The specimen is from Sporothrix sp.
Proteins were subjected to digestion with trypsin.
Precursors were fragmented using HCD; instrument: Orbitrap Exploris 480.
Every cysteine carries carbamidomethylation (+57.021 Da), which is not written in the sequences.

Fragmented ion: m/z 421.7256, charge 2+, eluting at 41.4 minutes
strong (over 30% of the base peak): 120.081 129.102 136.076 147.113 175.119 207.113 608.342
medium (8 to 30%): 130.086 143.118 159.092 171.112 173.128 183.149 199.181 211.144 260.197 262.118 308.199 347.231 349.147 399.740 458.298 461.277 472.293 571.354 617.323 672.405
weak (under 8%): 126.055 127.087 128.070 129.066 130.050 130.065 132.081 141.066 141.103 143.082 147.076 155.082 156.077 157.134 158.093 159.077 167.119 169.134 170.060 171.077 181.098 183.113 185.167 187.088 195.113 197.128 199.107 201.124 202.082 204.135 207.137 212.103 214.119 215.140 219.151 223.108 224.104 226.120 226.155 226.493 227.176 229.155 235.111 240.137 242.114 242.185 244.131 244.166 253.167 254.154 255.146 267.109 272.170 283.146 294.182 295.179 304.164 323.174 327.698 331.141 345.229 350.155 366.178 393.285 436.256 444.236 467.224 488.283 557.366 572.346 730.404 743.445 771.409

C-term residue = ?
Residue: lysine (K).

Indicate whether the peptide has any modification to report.
The answer is no.

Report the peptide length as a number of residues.
7 residues in total.

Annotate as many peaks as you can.
y1 at 147.113, y2 at 260.197, y3 at 347.231, y4 at 461.277, y5 at 608.342, y6 at 771.409, b2 at 235.111, y1-H2O at 129.102, y1-NH3 at 130.086, a2 at 207.113, immonium F at 120.081, immonium Y at 136.076

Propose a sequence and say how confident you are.
AYFNSLK (prob. 99%)

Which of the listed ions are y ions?
y1, y2, y3, y4, y5 and y6.